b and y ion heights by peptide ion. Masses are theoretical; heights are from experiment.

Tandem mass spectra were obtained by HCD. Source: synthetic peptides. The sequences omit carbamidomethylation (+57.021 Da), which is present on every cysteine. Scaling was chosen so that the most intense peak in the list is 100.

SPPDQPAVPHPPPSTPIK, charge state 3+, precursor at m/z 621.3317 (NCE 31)
mz = 147.113, rel = 48, id = y1+
mz = 185.092, rel = 99, id = b2+
mz = 260.197, rel = 7, id = y2+
mz = 273.168, rel = 2, id = y5++
mz = 282.145, rel = 10, id = b3+
mz = 321.695, rel = 5, id = y6++
mz = 357.250, rel = 17, id = y3+
mz = 370.221, rel = 17, id = y7++
mz = 397.172, rel = 9, id = b4+
mz = 418.747, rel = 52, id = y8++
mz = 458.297, rel = 1, id = y4+
mz = 487.277, rel = 8, id = y9++
mz = 525.230, rel = 14, id = b5+
mz = 535.803, rel = 21, id = y10++
mz = 545.329, rel = 1, id = y5+
mz = 585.338, rel = 4, id = y11++
mz = 610.807, rel = 1, id = b12++
mz = 642.382, rel = 10, id = y6+
mz = 669.382, rel = 59, id = y13++
mz = 693.320, rel = 5, id = b7+
mz = 739.435, rel = 24, id = y7+
mz = 753.373, rel = 2, id = b15++
mz = 790.925, rel = 1, id = y15++
mz = 792.389, rel = 14, id = b8+
mz = 836.488, rel = 100, id = y8+
mz = 839.452, rel = 70, id = y16++
mz = 858.441, rel = 5, id = b17++
mz = 889.441, rel = 8, id = b9+
mz = 973.547, rel = 4, id = y9+
mz = 1026.500, rel = 5, id = b10+
mz = 1070.599, rel = 52, id = y10+
mz = 1123.553, rel = 1, id = b11+
mz = 1169.668, rel = 3, id = y11+
mz = 1337.758, rel = 15, id = y13+

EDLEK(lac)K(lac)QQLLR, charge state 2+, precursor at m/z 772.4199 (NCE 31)
mz = 175.119, rel = 72, id = y1+
mz = 245.077, rel = 58, id = b2+
mz = 288.203, rel = 45, id = y2+
mz = 358.161, rel = 23, id = b3+
mz = 401.287, rel = 36, id = y3+
mz = 429.264, rel = 1, id = y6++
mz = 487.203, rel = 12, id = b4+
mz = 529.346, rel = 53, id = y4+
mz = 593.843, rel = 2, id = y8++
mz = 657.404, rel = 71, id = y5+
mz = 687.320, rel = 6, id = b5+
mz = 857.520, rel = 100, id = y6+
mz = 887.436, rel = 2, id = b6+
mz = 1015.494, rel = 3, id = b7+
mz = 1057.636, rel = 74, id = y7+
mz = 1143.553, rel = 1, id = b8+
mz = 1186.679, rel = 24, id = y8+
mz = 1256.637, rel = 2, id = b9+
mz = 1299.763, rel = 7, id = y9+
mz = 1414.790, rel = 3, id = y10+

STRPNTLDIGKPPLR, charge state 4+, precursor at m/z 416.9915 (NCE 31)
mz = 175.119, rel = 58, id = y1+
mz = 189.087, rel = 6, id = b2+
mz = 193.132, rel = 4, id = y3++
mz = 241.658, rel = 24, id = y4++
mz = 278.646, rel = 1, id = b5++
mz = 288.203, rel = 43, id = y2+
mz = 305.705, rel = 5, id = y5++
mz = 329.169, rel = 11, id = b6++
mz = 334.216, rel = 19, id = y6++
mz = 345.188, rel = 19, id = b3+
mz = 385.256, rel = 20, id = y3+
mz = 385.711, rel = 2, id = b7++
mz = 390.758, rel = 12, id = y7++
mz = 395.219, rel = 2, id = b11+++
mz = 427.570, rel = 1, id = b12+++
mz = 448.272, rel = 46, id = y8++
mz = 482.309, rel = 100, id = y4+
mz = 492.960, rel = 14, id = y13+++
mz = 504.814, rel = 1, id = y9++
mz = 526.642, rel = 12, id = y14+++
mz = 556.284, rel = 11, id = b5+
mz = 610.404, rel = 3, id = y5+
mz = 657.331, rel = 23, id = b6+
mz = 660.885, rel = 1, id = y12++
mz = 667.425, rel = 19, id = y6+
mz = 770.416, rel = 1, id = b7+
mz = 780.509, rel = 1, id = y7+
mz = 885.442, rel = 6, id = b8+
mz = 895.536, rel = 2, id = y8+
mz = 1055.548, rel = 1, id = b10+

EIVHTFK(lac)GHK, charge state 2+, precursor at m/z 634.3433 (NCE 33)
mz = 147.113, rel = 53, id = y1+
mz = 243.134, rel = 69, id = b2+
mz = 284.172, rel = 19, id = y2+
mz = 341.193, rel = 15, id = y3+
mz = 463.746, rel = 86, id = y7++
mz = 464.250, rel = 38, id = b7++
mz = 479.261, rel = 42, id = b4+
mz = 541.309, rel = 19, id = y4+
mz = 561.291, rel = 31, id = b9++
mz = 688.378, rel = 54, id = y5+
mz = 789.425, rel = 100, id = y6+
mz = 926.484, rel = 73, id = y7+
mz = 927.493, rel = 39, id = b7+
mz = 1025.553, rel = 43, id = y8+

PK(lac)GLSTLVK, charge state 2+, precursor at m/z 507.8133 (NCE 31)
mz = 147.113, rel = 100, id = y1+
mz = 246.181, rel = 39, id = y2+
mz = 278.160, rel = 3, id = b5++
mz = 298.176, rel = 28, id = b2+
mz = 355.198, rel = 11, id = b3+
mz = 359.265, rel = 5, id = y3+
mz = 385.226, rel = 1, id = b7++
mz = 459.287, rel = 14, id = y8++
mz = 460.313, rel = 2, id = y4+
mz = 468.282, rel = 19, id = b4+
mz = 547.345, rel = 11, id = y5+
mz = 555.314, rel = 3, id = b5+
mz = 656.361, rel = 10, id = b6+
mz = 660.429, rel = 3, id = y6+
mz = 717.451, rel = 40, id = y7+
mz = 769.445, rel = 15, id = b7+
mz = 868.514, rel = 7, id = b8+
mz = 917.567, rel = 18, id = y8+

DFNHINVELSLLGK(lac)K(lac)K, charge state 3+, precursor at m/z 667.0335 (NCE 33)
mz = 147.113, rel = 12, id = y1+
mz = 263.103, rel = 2, id = b2+
mz = 302.687, rel = 2, id = y4++
mz = 314.148, rel = 3, id = b5++
mz = 347.229, rel = 34, id = y2+
mz = 359.229, rel = 11, id = y5++
mz = 371.169, rel = 6, id = b6++
mz = 415.771, rel = 2, id = y6++
mz = 420.704, rel = 3, id = b7++
mz = 485.225, rel = 9, id = b8++
mz = 514.204, rel = 13, id = b4+
mz = 541.767, rel = 3, id = b9++
mz = 547.345, rel = 13, id = y3+
mz = 585.283, rel = 4, id = b10++
mz = 604.366, rel = 100, id = y4+
mz = 627.289, rel = 13, id = b5+
mz = 717.451, rel = 66, id = y5+
mz = 741.331, rel = 27, id = b6+
mz = 830.535, rel = 19, id = y6+
mz = 840.400, rel = 38, id = b7+
mz = 917.567, rel = 33, id = y7+
mz = 969.442, rel = 50, id = b8+
mz = 1030.651, rel = 11, id = y8+
mz = 1082.526, rel = 11, id = b9+
mz = 1169.559, rel = 10, id = b10+
mz = 1282.643, rel = 3, id = b11+

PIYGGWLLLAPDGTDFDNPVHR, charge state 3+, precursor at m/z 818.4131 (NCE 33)
mz = 175.119, rel = 30, id = y1+
mz = 211.144, rel = 26, id = b2+
mz = 254.653, rel = 3, id = y4++
mz = 311.675, rel = 3, id = y5++
mz = 312.178, rel = 15, id = y2+
mz = 369.188, rel = 3, id = y6++
mz = 374.207, rel = 12, id = b3+
mz = 411.246, rel = 3, id = y3+
mz = 431.229, rel = 6, id = b4+
mz = 488.250, rel = 5, id = b5+
mz = 508.299, rel = 35, id = y4+
mz = 579.270, rel = 10, id = y10++
mz = 622.342, rel = 49, id = y5+
mz = 674.330, rel = 27, id = b6+
mz = 685.310, rel = 48, id = y12++
mz = 720.829, rel = 14, id = y13++
mz = 737.369, rel = 17, id = y6+
mz = 787.414, rel = 60, id = b7+
mz = 884.437, rel = 31, id = y7+
mz = 900.498, rel = 44, id = b8+
mz = 999.464, rel = 20, id = y8+
mz = 1013.582, rel = 7, id = b9+
mz = 1084.619, rel = 6, id = b10+
mz = 1100.512, rel = 8, id = y9+
mz = 1157.533, rel = 32, id = y10+
mz = 1272.560, rel = 22, id = y11+
mz = 1369.613, rel = 100, id = y12+
mz = 1440.650, rel = 24, id = y13+
mz = 1553.734, rel = 11, id = y14+
mz = 1666.818, rel = 3, id = y15+

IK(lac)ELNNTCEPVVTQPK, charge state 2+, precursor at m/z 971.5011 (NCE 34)
mz = 147.113, rel = 43, id = y1+
mz = 244.166, rel = 100, id = y2+
mz = 314.207, rel = 81, id = b2+
mz = 372.224, rel = 12, id = y3+
mz = 443.250, rel = 100, id = b3+
mz = 473.272, rel = 31, id = y4+
mz = 556.334, rel = 12, id = b4+
mz = 572.340, rel = 20, id = y5+
mz = 768.461, rel = 44, id = y7+

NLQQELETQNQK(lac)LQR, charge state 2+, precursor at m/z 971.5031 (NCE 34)
mz = 175.119, rel = 44, id = y1+
mz = 228.134, rel = 19, id = b2+
mz = 303.178, rel = 29, id = y2+
mz = 356.193, rel = 39, id = b3+
mz = 416.262, rel = 30, id = y3+
mz = 484.251, rel = 15, id = b4+
mz = 613.294, rel = 17, id = b5+
mz = 616.378, rel = 28, id = y4+
mz = 744.436, rel = 19, id = y5+
mz = 858.479, rel = 42, id = y6+
mz = 986.538, rel = 37, id = y7+
mz = 1087.585, rel = 100, id = y8+
mz = 1216.628, rel = 89, id = y9+
mz = 1329.712, rel = 69, id = y10+
mz = 1458.755, rel = 49, id = y11+
mz = 1586.813, rel = 48, id = y12+
mz = 1714.872, rel = 7, id = y13+

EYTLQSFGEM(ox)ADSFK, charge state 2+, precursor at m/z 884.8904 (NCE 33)
mz = 147.113, rel = 46, id = y1+
mz = 293.113, rel = 100, id = b2+
mz = 294.181, rel = 34, id = y2+
mz = 381.213, rel = 63, id = y3+
mz = 394.161, rel = 78, id = b3+
mz = 496.240, rel = 51, id = y4+
mz = 567.277, rel = 65, id = y5+
mz = 714.313, rel = 26, id = y6+
mz = 900.377, rel = 76, id = y8+
mz = 1047.445, rel = 45, id = y9+
mz = 1134.477, rel = 92, id = y10+
mz = 1262.536, rel = 23, id = y11+
mz = 1375.620, rel = 21, id = y12+